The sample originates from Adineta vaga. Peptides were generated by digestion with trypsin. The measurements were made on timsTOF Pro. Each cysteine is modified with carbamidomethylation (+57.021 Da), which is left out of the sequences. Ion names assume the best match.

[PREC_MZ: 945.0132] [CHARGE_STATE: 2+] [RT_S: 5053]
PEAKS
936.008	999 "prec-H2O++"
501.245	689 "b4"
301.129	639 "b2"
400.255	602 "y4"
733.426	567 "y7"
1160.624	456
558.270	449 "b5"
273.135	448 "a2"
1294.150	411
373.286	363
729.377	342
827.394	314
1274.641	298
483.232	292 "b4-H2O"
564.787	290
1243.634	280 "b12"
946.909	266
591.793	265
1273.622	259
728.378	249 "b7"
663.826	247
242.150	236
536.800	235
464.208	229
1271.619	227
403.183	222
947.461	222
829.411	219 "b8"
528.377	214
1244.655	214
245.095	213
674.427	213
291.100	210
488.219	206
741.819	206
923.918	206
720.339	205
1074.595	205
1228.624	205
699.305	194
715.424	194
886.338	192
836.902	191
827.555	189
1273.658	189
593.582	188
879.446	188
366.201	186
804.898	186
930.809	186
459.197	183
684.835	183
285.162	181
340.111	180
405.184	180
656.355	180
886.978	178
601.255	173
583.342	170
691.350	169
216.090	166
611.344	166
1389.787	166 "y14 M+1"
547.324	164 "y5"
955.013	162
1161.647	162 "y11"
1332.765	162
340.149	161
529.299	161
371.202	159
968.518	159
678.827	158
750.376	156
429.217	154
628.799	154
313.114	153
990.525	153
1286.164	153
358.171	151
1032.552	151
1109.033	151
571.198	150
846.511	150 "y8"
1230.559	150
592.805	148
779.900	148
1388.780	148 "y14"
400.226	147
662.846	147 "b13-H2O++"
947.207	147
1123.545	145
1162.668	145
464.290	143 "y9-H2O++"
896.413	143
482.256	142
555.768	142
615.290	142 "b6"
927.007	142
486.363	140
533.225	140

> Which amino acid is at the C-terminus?
Lysine, symbol K.

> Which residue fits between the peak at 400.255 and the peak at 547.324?
It works out to 147.069, which fits phenylalanine (F) (residue mass 147.068).

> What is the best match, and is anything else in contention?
{"HYTVGGLTDVLSVFGPVK": "99%"}

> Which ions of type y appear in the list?
y4, y5, y7, y8, y11 and y14.

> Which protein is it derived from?
Proteasome subunit alpha type-1 (EDS130_LOCUS2478, A0A813W0Y1, Adineta ricciae), residues 413 to 430; it is shared, with other genes numbering 7.